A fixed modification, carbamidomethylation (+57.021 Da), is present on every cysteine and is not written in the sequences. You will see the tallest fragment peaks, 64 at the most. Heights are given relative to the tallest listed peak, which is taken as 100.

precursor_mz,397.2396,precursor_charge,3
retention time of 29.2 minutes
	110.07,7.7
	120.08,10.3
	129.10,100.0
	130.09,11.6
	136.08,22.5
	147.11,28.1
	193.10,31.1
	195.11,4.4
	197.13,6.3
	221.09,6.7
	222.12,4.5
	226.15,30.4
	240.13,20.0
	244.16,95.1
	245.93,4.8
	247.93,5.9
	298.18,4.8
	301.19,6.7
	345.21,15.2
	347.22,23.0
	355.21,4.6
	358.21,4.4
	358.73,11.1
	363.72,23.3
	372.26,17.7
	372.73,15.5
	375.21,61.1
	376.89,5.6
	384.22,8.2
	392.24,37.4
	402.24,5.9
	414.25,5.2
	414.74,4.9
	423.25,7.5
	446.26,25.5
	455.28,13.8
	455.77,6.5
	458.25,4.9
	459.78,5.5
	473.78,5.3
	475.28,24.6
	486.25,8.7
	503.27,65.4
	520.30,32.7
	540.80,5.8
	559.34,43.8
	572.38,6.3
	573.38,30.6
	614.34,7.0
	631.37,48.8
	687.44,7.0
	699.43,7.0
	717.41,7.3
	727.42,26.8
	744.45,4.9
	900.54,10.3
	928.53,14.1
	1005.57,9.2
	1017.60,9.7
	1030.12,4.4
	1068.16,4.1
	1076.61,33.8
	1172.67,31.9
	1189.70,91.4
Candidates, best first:
1. RAFQKLTTPK (prob. 99%)
PTMs: none | Theoretical neutral mass: 1188.6979 Da | Precursor error: -0.8 ppm | Cleavages seen: 7 of 9 | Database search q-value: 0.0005 | Neutral mass: 1188.697 Da | Residues whose order the peaks leave open: R1-F3
What each peak is: 147.11 y1; 244.16 y2; 345.21 y3; 446.26 y4; 559.34 y5; 687.44 y6; 375.21 b3; 503.27 b4; 631.37 b5; 744.45 b6; 372.73 b6^2+; 423.25 b7^2+; 473.78 b8^2+; 129.10 y1-H2O; 130.09 y1-NH3; 226.15 y2-H2O; 486.25 b4-NH3; 614.34 b5-NH3; 727.42 b6-NH3; 363.72 b6-H2O^2+; 414.25 b7-H2O^2+; 414.74 b7-NH3^2+; 928.53 b8-H2O; 347.22 a3; 475.28 a4; 1189.70 p; 120.08 imm(F)

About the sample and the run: The sample was taken from Homo sapiens. Experimental condition: strain: Jurkat; material: cells; health: T-cell acute lymphoblastic leukemia; treatment: lysis with Triton X-100; dose: 0.113% (w/v); detergent concentration: high relative to critical micelle concentration; extract: HLA class I immunoprecipitation (W6/32); fraction: pooled odd fractions. A protease was not used on the sample before the peptides were measured. Mass spectrometer: Orbitrap Fusion Lumos.